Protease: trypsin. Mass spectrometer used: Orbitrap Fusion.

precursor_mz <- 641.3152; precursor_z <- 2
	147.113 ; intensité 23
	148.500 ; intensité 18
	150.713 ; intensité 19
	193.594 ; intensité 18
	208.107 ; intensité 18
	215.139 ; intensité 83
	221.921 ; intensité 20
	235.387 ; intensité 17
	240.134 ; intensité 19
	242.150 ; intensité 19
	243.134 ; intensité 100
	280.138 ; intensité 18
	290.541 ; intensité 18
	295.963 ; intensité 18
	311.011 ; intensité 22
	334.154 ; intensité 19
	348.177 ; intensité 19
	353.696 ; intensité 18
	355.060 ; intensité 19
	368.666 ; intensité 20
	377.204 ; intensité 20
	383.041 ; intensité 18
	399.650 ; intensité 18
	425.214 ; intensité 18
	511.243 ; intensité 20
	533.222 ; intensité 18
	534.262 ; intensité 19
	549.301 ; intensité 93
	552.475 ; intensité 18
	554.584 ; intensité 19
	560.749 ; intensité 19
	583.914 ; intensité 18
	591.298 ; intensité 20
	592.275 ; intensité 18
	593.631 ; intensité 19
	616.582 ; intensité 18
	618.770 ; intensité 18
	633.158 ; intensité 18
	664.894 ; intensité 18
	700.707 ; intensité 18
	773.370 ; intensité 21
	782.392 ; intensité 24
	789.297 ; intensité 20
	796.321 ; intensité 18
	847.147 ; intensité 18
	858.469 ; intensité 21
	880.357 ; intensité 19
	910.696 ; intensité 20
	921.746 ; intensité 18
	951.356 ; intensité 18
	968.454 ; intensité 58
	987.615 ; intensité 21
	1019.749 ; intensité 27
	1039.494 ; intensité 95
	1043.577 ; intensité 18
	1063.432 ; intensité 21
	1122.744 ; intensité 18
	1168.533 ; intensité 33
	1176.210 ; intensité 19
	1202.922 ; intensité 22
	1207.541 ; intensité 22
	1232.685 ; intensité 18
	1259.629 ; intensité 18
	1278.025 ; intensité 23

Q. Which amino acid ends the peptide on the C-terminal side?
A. K, lysine.

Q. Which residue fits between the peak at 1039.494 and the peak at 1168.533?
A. A difference of 129.039 is observed; it matches glutamate (E), residue mass 129.043.

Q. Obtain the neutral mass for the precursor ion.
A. 1280.616 Da; that is (m/z − 1.00728) times 2.

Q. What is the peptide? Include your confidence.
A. LEAGEYELTEK
Probability correct: 99%

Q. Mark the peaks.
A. 243.134 = b_2, 1039.494 = y_9, 215.139 = a_2, 968.454 = y_8, 1168.533 = y_10, 782.392 = y_6, 147.113 = y_1, 377.204 = y_3, 511.243 = y_9-H2O 2+

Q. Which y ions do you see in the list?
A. y1, y3, y6, y8, y9 and y10.

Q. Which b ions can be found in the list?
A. b2.

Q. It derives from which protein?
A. Uncharacterized protein (CHLRE_04g213251v5, A0A2K3DTW6), residues 165 to 175.